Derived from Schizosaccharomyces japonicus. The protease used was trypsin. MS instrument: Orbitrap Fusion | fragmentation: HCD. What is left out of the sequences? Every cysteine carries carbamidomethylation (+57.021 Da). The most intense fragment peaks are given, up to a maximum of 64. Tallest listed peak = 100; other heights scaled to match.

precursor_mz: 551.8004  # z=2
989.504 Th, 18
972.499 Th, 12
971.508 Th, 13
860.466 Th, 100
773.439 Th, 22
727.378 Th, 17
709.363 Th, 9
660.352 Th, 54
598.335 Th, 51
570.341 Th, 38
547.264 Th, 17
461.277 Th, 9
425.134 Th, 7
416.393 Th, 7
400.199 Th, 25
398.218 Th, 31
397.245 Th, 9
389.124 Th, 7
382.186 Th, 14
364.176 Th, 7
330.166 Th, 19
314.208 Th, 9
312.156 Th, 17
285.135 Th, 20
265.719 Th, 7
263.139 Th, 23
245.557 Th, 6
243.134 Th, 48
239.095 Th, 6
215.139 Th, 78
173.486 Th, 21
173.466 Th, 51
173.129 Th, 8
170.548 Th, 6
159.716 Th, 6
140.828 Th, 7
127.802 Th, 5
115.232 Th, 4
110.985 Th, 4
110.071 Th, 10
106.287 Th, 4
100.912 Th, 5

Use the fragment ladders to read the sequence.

The 2+ precursor at m/z 551.8004 corresponds to a neutral mass of 1101.586 Da.

y ions read from the C-terminal end; the starting point is water plus a proton (19.018):
y2 263.139: +244.121 = a gap that could be F + P, or L/I + M
y3 400.199: +137.060 = H
y4 547.264: +147.065 = F
y5 660.352: +113.088 = L/I
y6 773.439: +113.087 = L/I
y7 860.466: +87.027 = S
y8 989.504: +129.038 = E
The whole peptide (MH+) lies 113.09 above the last y ion, matching L/I

b series from the N-terminal end, starting value H+ (1.007):
b2 243.134: +242.127 = a gap that could be E + L/I, or K + N
b3 330.166: +87.032 = S

Putting the steps together: LESLLFH<gap 244.121>. This is not a full sequence. I and L are not distinguished.

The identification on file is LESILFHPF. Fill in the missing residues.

- PF: calculated 244.121, observed 244.121
The peptide's calculated mass is 1101.586 Da.

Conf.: very strong, 99%
Annotated peaks: 860.466 = y7+; 215.139 = a2+; 660.352 = y5+; 243.134 = b2+; 398.218 = LFH internal; 400.199 = y3+; 263.139 = y2+; 773.439 = y6+; 285.135 = FH internal; 330.166 = b3+; 989.504 = y8+; 547.264 = y4+; 312.156 = b3-H2O+; 382.186 = y3-H2O+; 971.508 = y8-H2O+; 110.071 = imm(H); 314.208 = SIL internal; 461.277 = SILF internal